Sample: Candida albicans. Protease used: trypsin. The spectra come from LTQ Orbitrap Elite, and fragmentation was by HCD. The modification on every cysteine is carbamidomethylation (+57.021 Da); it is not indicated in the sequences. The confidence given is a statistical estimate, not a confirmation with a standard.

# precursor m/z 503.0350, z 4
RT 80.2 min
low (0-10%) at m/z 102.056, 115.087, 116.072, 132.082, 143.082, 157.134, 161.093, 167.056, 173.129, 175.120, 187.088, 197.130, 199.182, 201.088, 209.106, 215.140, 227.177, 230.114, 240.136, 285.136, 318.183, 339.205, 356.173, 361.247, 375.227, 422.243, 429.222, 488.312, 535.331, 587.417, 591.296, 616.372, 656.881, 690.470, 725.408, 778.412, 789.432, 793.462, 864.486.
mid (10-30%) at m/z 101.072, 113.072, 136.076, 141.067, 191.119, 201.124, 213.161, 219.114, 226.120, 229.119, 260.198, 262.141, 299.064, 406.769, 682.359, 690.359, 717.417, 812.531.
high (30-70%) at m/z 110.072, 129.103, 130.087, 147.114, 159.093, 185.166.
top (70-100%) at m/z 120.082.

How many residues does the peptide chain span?
A total of 18 residues.

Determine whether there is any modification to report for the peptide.
No reportable modification.

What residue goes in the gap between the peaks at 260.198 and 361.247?
The difference is 101.049, which corresponds to threonine (T), residue mass 101.048.

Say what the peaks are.
y1 +K = 147.114 | y2 +L = 260.198 | y3 +T = 361.247 | y5 +LI = 587.417 | y7 +PQ = 812.531 | y7++ = 406.769 | y12++ = 656.881 | y13++ +H = 725.408 | b2 +LV = 213.161 | y1-H2O = 129.103 | y1-NH3 = 130.087 | a2 = 185.166 | internal-PQL = 339.205 | internal-AFH = 356.173 | immonium Q = 101.072 | immonium E = 102.056 | immonium H = 110.072 | immonium F = 120.082

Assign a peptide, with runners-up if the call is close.
LVEAFHAGDEKPQLITLK
Posterior probability: 99%

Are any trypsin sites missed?
No site was missed.

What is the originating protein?
GTPase-activating protein (RNA1, A0A1D8PJD7), residues 275 to 292.